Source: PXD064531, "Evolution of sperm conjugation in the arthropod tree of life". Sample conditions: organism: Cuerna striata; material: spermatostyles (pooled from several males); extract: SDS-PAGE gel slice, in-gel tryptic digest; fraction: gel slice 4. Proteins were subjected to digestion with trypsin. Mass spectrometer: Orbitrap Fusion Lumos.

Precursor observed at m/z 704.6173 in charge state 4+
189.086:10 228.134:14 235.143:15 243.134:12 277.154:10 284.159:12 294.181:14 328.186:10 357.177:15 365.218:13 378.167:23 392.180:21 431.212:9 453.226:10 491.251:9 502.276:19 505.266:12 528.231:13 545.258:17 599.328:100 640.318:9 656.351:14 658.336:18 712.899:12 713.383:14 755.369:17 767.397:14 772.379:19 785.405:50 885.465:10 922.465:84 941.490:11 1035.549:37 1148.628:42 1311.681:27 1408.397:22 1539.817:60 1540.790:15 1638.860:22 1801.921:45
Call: TSLENLNLEYVDLYLIHWPHAFK
Conf.: firm, 99%
Formula: C134H195N31O36
Precursor mass error: +0.7 ppm
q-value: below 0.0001
Source protein: NADP-dependent oxidoreductase domain-containing protein (g.15371, A0A1B6GJ45)
Location: 163-185
Observed mass: 2814.440 Da
Fragment annotation: {"189.09": "b2", "228.13": "int NL", "243.13": "int LE", "277.15": "y2-17", "284.16": "b3-18", "294.18": "y2", "328.19": "int VDL", "357.18": "int LEN", "365.22": "y3", "378.17": "int YVD", "392.18": "int EYV", "431.21": "b4", "453.23": "y7-17(2+)", "491.25": "int YVDL", "502.28": "y4", "505.27": "int LEYV", "528.23": "b5-17", "545.26": "b5", "599.33": "y5", "640.32": "b6-18", "656.35": "y10(2+)", "658.34": "b6", "712.90": "y11(2+)", "772.38": "b7", "785.41": "y6", "885.47": "b8", "922.47": "y7", "1035.55": "y8", "1148.63": "y9", "1311.68": "y10", "1539.82": "y12", "1638.86": "y13", "1801.92": "y14"}